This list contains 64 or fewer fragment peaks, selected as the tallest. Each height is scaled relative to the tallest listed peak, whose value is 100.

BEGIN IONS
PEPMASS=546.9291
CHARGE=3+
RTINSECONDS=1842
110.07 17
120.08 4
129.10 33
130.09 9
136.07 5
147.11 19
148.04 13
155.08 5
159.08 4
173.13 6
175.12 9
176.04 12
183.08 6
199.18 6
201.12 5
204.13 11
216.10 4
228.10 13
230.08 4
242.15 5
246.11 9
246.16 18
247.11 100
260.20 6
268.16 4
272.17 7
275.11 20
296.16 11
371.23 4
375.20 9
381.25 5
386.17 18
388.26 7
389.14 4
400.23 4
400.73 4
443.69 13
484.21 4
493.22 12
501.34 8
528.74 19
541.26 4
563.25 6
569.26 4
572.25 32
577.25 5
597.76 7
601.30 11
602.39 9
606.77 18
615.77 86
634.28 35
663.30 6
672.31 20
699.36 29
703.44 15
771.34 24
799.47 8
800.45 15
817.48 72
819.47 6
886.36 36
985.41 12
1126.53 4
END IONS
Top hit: [Glu->pyro-Glu]-EALLSSAVDHGSDEAR, 75%
Precursor neutral mass: 1637.765 Da
Assignments: 110.07 -> immonium H, 155.08 -> a2, 159.08 -> int(SA), 173.13 -> int(LS-CO), 175.12 -> y1, 183.08 -> b2, 201.12 -> int(LS), 228.10 -> int(SSA-H2O), 246.11 -> int(SSA), 246.16 -> y2, 268.16 -> a3, 296.16 -> b3, 375.20 -> y3, 386.17 -> y7++, 443.69 -> y8++, 493.22 -> y9++, 528.74 -> y10++, 563.25 -> y11-H2O++, 572.25 -> y11++, 577.25 -> y5, 606.77 -> y12-H2O++, 615.77 -> y12++, 634.28 -> y6, 663.30 -> y13-H2O++, 672.31 -> y13++, 771.34 -> y7, 886.36 -> y8

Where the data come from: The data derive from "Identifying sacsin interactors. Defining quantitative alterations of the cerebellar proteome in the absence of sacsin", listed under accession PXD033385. Species in the dataset: Homo sapiens and Mus musculus. Digestion enzyme: trypsin. Fragment ions were generated by HCD.